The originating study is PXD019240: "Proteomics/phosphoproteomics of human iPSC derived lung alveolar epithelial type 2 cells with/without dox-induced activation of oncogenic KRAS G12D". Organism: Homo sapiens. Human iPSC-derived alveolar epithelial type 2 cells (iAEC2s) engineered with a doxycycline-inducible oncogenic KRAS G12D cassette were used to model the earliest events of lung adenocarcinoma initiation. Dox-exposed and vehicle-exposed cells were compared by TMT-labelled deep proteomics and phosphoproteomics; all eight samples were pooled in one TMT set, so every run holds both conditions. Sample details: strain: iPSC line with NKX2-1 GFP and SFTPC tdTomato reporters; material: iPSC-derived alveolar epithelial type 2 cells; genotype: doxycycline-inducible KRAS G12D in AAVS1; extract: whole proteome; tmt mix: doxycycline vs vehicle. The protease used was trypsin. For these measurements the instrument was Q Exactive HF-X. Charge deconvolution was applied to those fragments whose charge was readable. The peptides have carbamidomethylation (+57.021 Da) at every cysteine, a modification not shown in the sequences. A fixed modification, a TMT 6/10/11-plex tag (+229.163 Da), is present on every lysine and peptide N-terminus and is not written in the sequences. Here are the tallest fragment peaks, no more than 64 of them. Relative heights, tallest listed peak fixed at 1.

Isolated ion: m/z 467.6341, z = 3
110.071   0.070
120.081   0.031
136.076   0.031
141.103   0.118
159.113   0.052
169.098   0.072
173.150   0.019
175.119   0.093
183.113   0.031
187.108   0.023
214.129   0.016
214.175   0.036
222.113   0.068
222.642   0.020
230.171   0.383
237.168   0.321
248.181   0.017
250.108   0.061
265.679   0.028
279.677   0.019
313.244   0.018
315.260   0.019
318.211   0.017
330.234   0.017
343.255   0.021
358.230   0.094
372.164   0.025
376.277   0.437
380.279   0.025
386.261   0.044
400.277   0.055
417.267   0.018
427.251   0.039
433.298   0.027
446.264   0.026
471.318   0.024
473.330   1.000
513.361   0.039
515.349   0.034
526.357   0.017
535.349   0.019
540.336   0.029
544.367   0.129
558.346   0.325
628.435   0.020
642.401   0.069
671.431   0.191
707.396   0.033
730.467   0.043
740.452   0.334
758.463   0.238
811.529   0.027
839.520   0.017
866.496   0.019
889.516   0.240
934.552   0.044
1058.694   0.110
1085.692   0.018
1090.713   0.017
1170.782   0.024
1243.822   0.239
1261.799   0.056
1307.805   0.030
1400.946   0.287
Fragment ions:
| m/z | ion |
|---|---|
| 141.103 | internal-AP-CO |
| 159.113 | internal-SV-CO |
| 169.098 | internal-AP |
| 187.108 | internal-SV |
| 230.171 | cleaved tag |
| 237.168 | y2^2 |
| 330.234 | a1 |
| 358.230 | b1 |
| 376.277 | y1 |
| 417.267 | a2 |
| 427.251 | b2-H2O |
| 473.330 | y2 |
| 526.357 | y3-H2O |
| 540.336 | b3-H2O |
| 544.367 | y3 |
| 558.346 | b3 |
| 671.431 | b4 |
| 730.467 | y5 |
| 740.452 | b5-H2O |
| 758.463 | b5 |
| 839.520 | b6-H2O |
Candidate: QSLLSVAPK [very high]
Precursor error: +0.0 ppm
Backbone bonds with an ion: 7 of 8
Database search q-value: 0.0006
Source protein: 4-aminobutyrate aminotransferase, mitochondrial (ABAT, P80404)
Position in protein: 145-153
Measured neutral mass: 1399.880 Da
Stretches of unproven order: S2-L3